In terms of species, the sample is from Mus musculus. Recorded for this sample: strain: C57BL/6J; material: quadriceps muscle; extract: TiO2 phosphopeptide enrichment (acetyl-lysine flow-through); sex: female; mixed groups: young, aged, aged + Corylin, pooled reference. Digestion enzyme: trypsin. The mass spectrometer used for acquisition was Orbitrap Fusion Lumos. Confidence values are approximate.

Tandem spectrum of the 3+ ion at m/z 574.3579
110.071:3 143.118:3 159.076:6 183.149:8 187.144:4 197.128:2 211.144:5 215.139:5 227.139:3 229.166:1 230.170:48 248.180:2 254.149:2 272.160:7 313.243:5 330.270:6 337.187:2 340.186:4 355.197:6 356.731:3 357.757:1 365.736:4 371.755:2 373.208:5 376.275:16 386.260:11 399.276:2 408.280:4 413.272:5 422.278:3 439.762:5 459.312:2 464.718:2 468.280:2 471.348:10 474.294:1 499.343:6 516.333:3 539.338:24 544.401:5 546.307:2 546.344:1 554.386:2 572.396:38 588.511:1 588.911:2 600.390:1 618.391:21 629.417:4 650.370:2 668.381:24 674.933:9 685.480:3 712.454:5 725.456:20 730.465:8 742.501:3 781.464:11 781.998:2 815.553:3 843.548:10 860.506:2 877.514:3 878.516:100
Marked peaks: 376.275 is y1 +K[TMT6plex], 539.338 is y2 +Y, 668.381 is y3 +E, 781.464 is y4 +L, 878.516 is y5 +P, 439.762 is y5^2+, 618.391 is y6^2+ +K[TMT6plex], 674.933 is y7^2+ +L, 725.456 is y8^2+ +T, 781.998 is y9^2+ +I, 159.076 is b2 +TG, 272.160 is b3 +I, 373.208 is b4 +T, 843.548 is b6 +LK[TMT6plex], 422.278 is b6^2+, 650.370 is y3-H2O, 860.506 is y5-H2O, 254.149 is b3-H2O, 355.197 is b4-H2O, 468.280 is b5-H2O, 413.272 is b6-H2O^2+, 815.553 is a6, 183.149 is int(PL-CO), 187.144 is int(IT-CO), 197.128 is int(IT-H2O), 211.144 is int(PL), 215.139 is int(IT), 340.186 is int(PLE), 471.348 is int(LK[TMT6plex]), 554.386 is int(TLK[TMT6plex]-H2O), 572.396 is int(TLK[TMT6plex]), 685.480 is int(ITLK[TMT6plex]), 230.170 is intact tag
Proposed peptide: TGITLK[TMT6plex]PLEYK[TMT6plex]
Est. probability: 0.99
PTMs: a TMT 6/10/11-plex tag on K6 and a TMT 6/10/11-plex tag on K11; Formula: C75[13C]8H139N15[15N]2O21; Monoisotopic mass: 1720.0541 Da; Backbone bonds with an ion: 9 of 10; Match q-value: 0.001; Protein match: Myosin-binding protein C, fast-type (Mybpc2, Q5XKE0); Residues: 1025-1035; Species: Mus musculus; Precursor neutral mass: 1720.052 Da